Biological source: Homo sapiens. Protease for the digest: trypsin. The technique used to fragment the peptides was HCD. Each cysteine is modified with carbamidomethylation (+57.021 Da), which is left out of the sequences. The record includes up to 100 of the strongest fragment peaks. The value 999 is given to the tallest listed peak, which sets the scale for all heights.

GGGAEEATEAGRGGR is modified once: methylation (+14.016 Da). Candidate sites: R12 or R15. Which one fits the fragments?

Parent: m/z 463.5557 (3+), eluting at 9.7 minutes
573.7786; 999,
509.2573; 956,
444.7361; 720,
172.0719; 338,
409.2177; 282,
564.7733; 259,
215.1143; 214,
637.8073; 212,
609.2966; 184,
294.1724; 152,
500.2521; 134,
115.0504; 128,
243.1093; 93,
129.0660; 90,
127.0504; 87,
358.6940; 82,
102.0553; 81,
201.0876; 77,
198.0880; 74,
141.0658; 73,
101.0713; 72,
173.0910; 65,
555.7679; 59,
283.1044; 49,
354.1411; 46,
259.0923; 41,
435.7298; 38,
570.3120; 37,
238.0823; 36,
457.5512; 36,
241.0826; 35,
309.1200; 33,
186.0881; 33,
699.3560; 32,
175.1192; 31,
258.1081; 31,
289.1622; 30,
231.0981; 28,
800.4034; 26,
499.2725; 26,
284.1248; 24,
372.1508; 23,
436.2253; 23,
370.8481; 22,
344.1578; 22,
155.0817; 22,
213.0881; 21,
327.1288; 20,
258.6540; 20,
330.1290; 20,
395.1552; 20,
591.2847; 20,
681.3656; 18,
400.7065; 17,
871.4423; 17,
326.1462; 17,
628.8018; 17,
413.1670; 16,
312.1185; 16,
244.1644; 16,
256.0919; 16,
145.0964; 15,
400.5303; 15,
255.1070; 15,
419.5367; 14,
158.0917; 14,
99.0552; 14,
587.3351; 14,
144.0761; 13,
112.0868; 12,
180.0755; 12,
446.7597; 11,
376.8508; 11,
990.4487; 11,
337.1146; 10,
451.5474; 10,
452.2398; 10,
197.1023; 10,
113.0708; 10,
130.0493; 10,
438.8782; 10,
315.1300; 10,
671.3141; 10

GGGAEEATEAGR(me)GGR, with R12 as the site. The ion evidence from y1 at 175.1192 and y3 at 289.1622 matches a modified R12 and not a modification on R15.

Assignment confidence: 99%
Peak labels:
- internal GA-CO, 101.0713
- E immonium, 102.0553
- R-NH3 immonium, 112.0868
- b2, 115.0504
- internal GA, 129.0660
- a3, 144.0761
- internal AT-CO, 145.0964
- internal AT-H2O, 155.0817
- y1-NH3, 158.0917
- b3, 172.0719
- internal AT, 173.0910
- y1, 175.1192
- internal GGA, 186.0881
- internal AE, 201.0876
- internal TE-H2O, 213.0881
- y2-NH3, 215.1143
- internal TE, 231.0981
- internal EE-H2O, 241.0826
- b4, 243.1093
- internal GAE, 258.1081
- y5(2+), 258.6540
- internal EE, 259.0923
- y3, 289.1622
- y6(2+), 294.1724
- internal AEE-H2O, 312.1185
- internal GGAE, 315.1300
- internal AEE, 330.1290
- a5, 344.1578
- b5-H2O, 354.1411
- y7(2+), 358.6940
- b5, 372.1508
- y8-NH3(2+), 400.7065
- y8(2+), 409.2177
- y9-H2O(2+), 435.7298
- y9-NH3(2+), 436.2253
- y9(2+), 444.7361
- precursor-H2O(3+), 457.5512
- y5-NH3, 499.2725
- y10-H2O(2+), 500.2521
- y10(2+), 509.2573
- y11-H2O(2+), 564.7733
- y6-NH3, 570.3120
- y11(2+), 573.7786
- y6, 587.3351
- y12(2+), 609.2966
- y13-H2O(2+), 628.8018
- y13(2+), 637.8073
- y7-NH3, 699.3560
- y8-NH3, 800.4034
- y9-NH3, 871.4423